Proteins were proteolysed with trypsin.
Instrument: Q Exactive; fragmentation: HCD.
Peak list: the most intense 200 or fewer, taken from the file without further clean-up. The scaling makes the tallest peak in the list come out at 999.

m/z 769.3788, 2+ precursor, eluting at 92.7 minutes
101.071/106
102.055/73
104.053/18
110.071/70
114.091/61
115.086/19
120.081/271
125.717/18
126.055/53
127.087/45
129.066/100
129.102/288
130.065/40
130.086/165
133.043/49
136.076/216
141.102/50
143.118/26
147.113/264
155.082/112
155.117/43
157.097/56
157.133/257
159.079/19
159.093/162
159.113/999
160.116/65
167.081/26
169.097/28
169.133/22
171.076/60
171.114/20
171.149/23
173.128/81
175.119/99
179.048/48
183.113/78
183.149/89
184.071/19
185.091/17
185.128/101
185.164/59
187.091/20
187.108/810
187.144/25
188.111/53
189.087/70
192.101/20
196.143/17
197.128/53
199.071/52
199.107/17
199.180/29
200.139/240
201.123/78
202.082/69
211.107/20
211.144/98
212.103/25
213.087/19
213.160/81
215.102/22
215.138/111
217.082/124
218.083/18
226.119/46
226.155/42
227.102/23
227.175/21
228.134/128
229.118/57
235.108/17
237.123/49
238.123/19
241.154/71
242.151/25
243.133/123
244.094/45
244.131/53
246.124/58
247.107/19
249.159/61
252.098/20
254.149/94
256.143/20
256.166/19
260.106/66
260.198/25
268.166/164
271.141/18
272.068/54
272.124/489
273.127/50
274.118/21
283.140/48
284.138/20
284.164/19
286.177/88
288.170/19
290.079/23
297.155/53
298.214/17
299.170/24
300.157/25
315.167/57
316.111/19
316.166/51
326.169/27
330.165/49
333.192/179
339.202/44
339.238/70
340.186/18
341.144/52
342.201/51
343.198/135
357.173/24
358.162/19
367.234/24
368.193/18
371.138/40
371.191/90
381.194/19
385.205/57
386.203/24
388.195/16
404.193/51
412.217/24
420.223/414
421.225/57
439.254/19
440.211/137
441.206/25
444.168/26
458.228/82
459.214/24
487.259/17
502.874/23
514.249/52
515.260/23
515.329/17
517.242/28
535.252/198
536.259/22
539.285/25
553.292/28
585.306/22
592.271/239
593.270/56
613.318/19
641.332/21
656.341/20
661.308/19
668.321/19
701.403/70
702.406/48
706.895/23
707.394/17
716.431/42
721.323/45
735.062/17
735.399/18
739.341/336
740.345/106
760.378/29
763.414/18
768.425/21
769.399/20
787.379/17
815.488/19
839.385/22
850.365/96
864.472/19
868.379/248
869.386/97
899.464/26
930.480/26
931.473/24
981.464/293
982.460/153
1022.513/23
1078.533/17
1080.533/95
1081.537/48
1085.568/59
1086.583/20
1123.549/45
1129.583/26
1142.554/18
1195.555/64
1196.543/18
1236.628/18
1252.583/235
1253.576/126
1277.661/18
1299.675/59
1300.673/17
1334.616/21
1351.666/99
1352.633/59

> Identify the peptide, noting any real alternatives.
  SVVGDVLEFGN[Deamidated]SWK (confident)

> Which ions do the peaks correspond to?
102.055 [E immonium]; 120.081 [F immonium]; 129.102 [y_1-H2O]; 130.086 [y_1-NH3]; 147.113 [y_1]; 157.097 [internal VG]; 159.093 [W immonium]; 159.113 [a_2]; 160.116 [a_2 M+1]; 169.097 [b_2-H2O]; 185.164 [internal VL-CO]; 187.108 [b_2]; 188.111 [b_2 M+1]; 213.160 [internal VL]; 215.102 [internal DV]; 215.138 [internal LE-CO]; 243.133 [internal LE]; 246.124 [internal SW-CO]; 256.166 [internal VVG]; 268.166 [b_3-H2O]; 272.124 [internal VGD]; 273.127 [internal VGD M+1]; 274.118 [internal SW]; 286.177 [b_3]; 316.166 [y_2-NH3]; 333.192 [y_2]; 342.201 [internal VLE]; 343.198 [b_4]; 371.191 [internal VVGD]; 385.205 [internal GDVL]; 420.223 [y_3]; 421.225 [y_3 M+1]; 440.211 [b_5-H2O]; 458.228 [b_5]; 517.242 [y_4-H2O]; 535.252 [y_4]; 536.259 [y_4 M+1]; 539.285 [b_6-H2O]; 592.271 [y_5]; 593.270 [y_5 M+1]; 721.323 [y_6-H2O]; 739.341 [y_6]; 740.345 [y_6 M+1]; 760.378 [parent-H2O++]; 850.365 [y_7-H2O]; 868.379 [y_7]; 869.386 [y_7 M+1]; 981.464 [y_8]; 982.460 [y_8 M+1]; 1080.533 [y_9]; 1081.537 [y_9 M+1]; 1195.555 [y_10]; 1252.583 [y_11]; 1253.576 [y_11 M+1]; 1334.616 [y_12-NH3]; 1351.666 [y_12]

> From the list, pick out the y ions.
y1, y2, y3, y4, y5, y6, y7, y8, y9, y10, y11 and y12.